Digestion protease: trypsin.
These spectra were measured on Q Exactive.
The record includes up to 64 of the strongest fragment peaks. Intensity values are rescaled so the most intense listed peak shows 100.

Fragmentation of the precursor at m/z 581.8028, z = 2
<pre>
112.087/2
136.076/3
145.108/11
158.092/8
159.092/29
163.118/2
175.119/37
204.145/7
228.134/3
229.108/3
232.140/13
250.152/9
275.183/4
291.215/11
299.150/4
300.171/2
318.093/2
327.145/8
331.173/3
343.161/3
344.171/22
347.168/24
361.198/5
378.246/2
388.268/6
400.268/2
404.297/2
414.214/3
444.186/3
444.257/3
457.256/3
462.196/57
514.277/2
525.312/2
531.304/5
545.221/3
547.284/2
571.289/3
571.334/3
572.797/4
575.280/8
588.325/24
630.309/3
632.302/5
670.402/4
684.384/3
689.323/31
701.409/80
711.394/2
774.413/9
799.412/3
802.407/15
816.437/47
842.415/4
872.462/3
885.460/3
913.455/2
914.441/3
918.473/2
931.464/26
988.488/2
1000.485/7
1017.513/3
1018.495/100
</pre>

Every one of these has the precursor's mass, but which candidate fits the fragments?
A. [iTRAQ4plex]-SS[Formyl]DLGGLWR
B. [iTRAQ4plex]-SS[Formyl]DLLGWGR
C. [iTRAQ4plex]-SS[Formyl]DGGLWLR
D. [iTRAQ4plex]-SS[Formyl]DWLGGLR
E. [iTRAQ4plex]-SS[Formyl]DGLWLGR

Choice A, [iTRAQ4plex]-SS[Formyl]DLGGLWR. b and y ions with a match: 15 for A, 10 for B, 9 for C, 8 for D and 10 for E.

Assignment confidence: good
Peak identities: 701.409: y6, 462.196: b3, 816.437: y7, 175.119: y1, 689.323: b6, 159.092: Imm-W, 931.464: y8, 588.325: y5, 347.168: b2, 344.171: y2-NH3, 802.407: b7, 232.140: b1, 145.108: tag ion, 774.413: a7, 575.280: b4, 158.092: y1-NH3, 204.145: a1, 361.198: y2, 632.302: b5, 531.304: y4, 572.797: p-H2O++, 914.441: y8-NH3, 684.384: y6-NH3, 414.214: internal GGLW, 457.256: y3-NH3, 343.161: internal DLGG, 444.186: b3-H2O, 228.134: internal LGG, 799.412: y7-NH3, 913.455: y8-H2O, 112.087: Imm-R-NH3, 547.284: a4, 514.277: y4-NH3, 300.171: internal LW, 988.488: b8